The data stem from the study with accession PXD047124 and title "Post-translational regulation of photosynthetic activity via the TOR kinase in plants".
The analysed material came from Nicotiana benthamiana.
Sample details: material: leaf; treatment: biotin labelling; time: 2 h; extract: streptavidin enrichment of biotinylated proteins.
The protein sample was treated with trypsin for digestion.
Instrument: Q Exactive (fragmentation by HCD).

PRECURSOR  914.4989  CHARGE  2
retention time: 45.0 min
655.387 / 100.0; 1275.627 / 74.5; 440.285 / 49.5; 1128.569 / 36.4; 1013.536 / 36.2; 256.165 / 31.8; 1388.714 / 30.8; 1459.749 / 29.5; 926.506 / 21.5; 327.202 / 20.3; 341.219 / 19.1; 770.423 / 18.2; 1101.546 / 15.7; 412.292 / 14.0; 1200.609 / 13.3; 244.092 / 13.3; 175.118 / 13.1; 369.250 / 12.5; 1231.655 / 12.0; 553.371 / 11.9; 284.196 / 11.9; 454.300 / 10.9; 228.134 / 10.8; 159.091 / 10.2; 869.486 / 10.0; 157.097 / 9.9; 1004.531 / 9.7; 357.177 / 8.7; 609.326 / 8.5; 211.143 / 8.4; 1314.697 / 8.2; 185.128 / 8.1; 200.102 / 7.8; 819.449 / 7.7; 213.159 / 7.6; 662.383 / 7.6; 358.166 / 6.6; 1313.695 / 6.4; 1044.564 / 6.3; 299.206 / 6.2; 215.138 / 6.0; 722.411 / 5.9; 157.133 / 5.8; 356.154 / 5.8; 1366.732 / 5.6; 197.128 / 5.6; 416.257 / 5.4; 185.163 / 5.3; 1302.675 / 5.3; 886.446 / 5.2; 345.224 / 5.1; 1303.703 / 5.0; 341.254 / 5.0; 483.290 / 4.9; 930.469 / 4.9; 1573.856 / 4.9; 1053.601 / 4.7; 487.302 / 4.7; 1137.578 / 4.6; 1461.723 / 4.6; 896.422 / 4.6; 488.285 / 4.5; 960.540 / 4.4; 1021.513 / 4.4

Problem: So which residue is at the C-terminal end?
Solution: Arginine, written R.

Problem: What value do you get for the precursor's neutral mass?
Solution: M = (m/z − 1.00728) × 2 = 1826.983 Da.

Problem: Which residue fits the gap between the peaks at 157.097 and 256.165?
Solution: Observed difference: 99.068. Matching residue: valine (V). Residue mass: 99.068.

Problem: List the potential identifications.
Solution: GVVIAIFDSGVDPAAAGLR, probability 0.99

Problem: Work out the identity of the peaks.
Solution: 175.118 [y1]; 345.224 [y3]; 416.257 [y4]; 487.302 [y5]; 655.387 [y7]; 770.423 [y8]; 869.486 [y9]; 926.506 [y10]; 1013.536 [y11]; 1128.569 [y12]; 1275.627 [y13]; 1388.714 [y14]; 1459.749 [y15]; 157.097 [b2]; 256.165 [b3]; 369.250 [b4]; 440.285 [b5]; 553.371 [b6]; 341.254 [a4]; 412.292 [a5]; 157.133 [IA-CO internal]; 185.128 [IA internal]; 185.163 [VI-CO internal]; 200.102 [AAG internal]; 213.159 [VI internal]
Likely co-fragmented peptide: VAILGAAGGIGQPLAM(+15.99)LMK/2 at m/z 914.02, with 284.196 [b3]; 454.300 [b5]; 819.449 [y7]; 1004.531 [y9]; 1231.655 [y12]